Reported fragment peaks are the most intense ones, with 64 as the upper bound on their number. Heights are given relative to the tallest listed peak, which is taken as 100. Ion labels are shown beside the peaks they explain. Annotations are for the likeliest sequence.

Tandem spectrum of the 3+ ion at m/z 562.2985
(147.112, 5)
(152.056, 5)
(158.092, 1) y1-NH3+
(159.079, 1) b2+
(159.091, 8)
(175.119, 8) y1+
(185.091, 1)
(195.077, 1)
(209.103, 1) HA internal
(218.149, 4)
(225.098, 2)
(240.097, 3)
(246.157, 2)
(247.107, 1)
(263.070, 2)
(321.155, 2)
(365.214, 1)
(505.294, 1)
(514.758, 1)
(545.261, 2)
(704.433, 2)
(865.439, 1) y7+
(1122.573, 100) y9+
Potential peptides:
#1 SAVHAPTRSIIM(+15.99)ETR - possible
#2 LC(+57.02)DRVPNGLDELRK - unlikely
Precursor neutral mass: 1683.874 Da

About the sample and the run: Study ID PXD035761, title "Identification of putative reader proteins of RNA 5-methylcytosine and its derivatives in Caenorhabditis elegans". The biological material was derived from Caenorhabditis elegans. Conditions of this sample: material: whole worm lysate, RNA bait pulldown; time: gravid adult; medium: NGM plates with E. coli HB101. Protease for the digest: trypsin. MS/MS acquired on Q Exactive. Fragment m/z values are singly charged equivalents where a charge could be assigned, and as recorded otherwise.